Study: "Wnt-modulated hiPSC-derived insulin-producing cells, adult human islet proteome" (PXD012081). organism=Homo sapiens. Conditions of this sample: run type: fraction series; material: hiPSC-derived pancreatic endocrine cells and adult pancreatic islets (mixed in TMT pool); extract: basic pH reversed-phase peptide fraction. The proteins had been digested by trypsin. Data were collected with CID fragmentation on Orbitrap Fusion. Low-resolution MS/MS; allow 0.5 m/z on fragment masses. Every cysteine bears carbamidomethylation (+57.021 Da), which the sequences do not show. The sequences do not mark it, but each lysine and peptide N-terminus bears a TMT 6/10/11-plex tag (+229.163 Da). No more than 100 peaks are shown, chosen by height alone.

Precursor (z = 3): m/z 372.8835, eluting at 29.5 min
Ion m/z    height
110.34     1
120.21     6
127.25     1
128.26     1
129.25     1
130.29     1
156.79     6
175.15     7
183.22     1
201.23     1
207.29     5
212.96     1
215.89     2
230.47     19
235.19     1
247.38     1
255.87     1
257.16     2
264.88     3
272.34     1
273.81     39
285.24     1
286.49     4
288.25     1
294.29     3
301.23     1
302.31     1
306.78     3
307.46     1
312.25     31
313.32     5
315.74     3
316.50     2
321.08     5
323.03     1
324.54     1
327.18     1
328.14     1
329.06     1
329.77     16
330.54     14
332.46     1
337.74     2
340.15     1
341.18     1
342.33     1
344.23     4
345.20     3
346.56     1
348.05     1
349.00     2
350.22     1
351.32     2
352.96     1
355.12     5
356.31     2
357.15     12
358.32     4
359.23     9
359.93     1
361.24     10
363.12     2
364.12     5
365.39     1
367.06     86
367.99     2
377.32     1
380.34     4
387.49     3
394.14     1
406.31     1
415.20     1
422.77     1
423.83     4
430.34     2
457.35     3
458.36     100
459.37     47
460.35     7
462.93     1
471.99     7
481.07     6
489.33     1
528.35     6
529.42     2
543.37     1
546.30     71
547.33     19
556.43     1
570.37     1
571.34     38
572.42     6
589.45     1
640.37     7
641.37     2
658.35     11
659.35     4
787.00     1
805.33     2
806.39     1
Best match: EVLSFHR
Assignment confidence: 99%
Mods: only the fixed ones; Chemical formula: C48[13C]4H82N13[15N]O13; Theoretical neutral mass: 1115.6290 Da; Matched intensity: 66%; Bonds covered: 6 of 6; Protein match: Uncharacterized protein CXorf38 (CXorf38, Q8TB03); Species: Homo sapiens; Precursor neutral mass: 1115.629 Da; Stretches of unproven order: none
Matched peaks: 120.21 imm(F), 175.15 y1, 230.47 y3^2, 273.81 y4^2, 312.25 y2, 329.77 b4^2, 359.23 b1, 367.06 p-18^3, 430.34 a2, 458.36 b2, 471.99 b6^2, 546.30 y4, 547.33 y4 iso1, 571.34 b3, 572.42 b3 iso1, 640.37 b4-18, 658.35 b4